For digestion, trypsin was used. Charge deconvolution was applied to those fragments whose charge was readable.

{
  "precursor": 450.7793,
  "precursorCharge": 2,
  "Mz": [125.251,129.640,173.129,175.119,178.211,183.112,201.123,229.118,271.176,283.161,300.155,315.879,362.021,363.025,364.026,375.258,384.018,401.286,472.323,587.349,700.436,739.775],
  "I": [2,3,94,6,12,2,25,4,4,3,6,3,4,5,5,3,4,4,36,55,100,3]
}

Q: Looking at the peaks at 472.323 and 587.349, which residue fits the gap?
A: The residue matching the gap of 115.026 is aspartate (D), residue mass 115.027.

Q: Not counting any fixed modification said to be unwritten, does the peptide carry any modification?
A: No, none to report.

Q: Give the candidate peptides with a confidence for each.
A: SIIDALLR - almost certain

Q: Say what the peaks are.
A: 175.12 y1; 401.29 y3; 472.32 y4; 587.35 y5; 700.44 y6; 201.12 b2; 271.18 y2-NH3; 183.11 b2-H2O; 173.13 a2; 229.12 internal-ID; 300.16 internal-IDA

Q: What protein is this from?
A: NCK-interacting protein with SH3 domain isoform X1 (LOC118267140, A0A9R0F3D0, Spodoptera frugiperda), residues 259 to 266 (other genes whose proteins hold it: 2).

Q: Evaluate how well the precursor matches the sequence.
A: The deviation from the calculated m/z of 450.7793 is 0.0 ppm.

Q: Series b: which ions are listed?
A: b2.

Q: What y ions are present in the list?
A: y1, y3, y4, y5 and y6.